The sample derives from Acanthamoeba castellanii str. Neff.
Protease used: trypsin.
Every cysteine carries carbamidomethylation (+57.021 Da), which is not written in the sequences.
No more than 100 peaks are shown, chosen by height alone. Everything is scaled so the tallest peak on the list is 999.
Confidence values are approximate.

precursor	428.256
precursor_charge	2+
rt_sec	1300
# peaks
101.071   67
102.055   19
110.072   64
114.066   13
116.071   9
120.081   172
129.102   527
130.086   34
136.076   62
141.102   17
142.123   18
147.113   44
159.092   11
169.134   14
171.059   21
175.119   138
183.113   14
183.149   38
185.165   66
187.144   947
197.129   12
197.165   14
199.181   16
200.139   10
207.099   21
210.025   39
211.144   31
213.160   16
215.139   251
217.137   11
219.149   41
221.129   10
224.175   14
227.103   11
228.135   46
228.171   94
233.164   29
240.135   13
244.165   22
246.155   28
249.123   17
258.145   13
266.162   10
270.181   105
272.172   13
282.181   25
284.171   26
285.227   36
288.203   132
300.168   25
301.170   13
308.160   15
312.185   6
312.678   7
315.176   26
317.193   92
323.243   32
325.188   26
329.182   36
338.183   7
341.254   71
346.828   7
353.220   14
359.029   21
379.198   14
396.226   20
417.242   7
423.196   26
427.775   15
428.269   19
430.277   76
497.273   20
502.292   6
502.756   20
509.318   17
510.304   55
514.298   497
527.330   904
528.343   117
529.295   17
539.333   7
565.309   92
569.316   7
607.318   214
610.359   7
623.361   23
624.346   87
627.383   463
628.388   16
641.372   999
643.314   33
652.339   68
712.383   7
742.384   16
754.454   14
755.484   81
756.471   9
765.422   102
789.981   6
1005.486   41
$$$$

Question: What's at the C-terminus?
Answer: R (arginine).

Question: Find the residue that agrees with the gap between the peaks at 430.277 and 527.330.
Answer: A gap of 97.053 fits proline (P), residue mass 97.053.

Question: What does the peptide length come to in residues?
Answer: 8 residues long.

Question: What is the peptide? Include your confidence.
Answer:
1. TLNPLAAR - very high

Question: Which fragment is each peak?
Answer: 175.119 = y1 | 183.149 = internal PL-CO | 187.144 = a2 | 197.129 = b2-H2O | 200.139 = internal LN-CO | 211.144 = internal PL | 215.139 = b2 | 228.135 = internal LN | 246.155 = y2 | 282.181 = internal PLA | 300.168 = y3-NH3 | 312.678 = y6-NH3++ | 317.193 = y3 | 325.188 = internal LNP | 329.182 = b3 | 353.220 = internal PLAA | 396.226 = internal NPLA | 430.277 = y4 | 510.304 = y5-NH3 | 527.330 = y5 | 610.359 = b6 | 624.346 = y6-NH3 | 641.372 = y6 | 754.454 = y7

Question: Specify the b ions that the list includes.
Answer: b2, b3 and b6.

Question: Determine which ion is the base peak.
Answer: m/z 641.372 corresponds to y6, i.e. the last 6 residues (NPLAAR), charge 1+.

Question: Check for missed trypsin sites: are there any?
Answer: No missed cleavages.

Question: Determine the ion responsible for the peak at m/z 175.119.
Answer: m/z 175.119 is assigned as y1, that is, the last residue (R), charge 1+.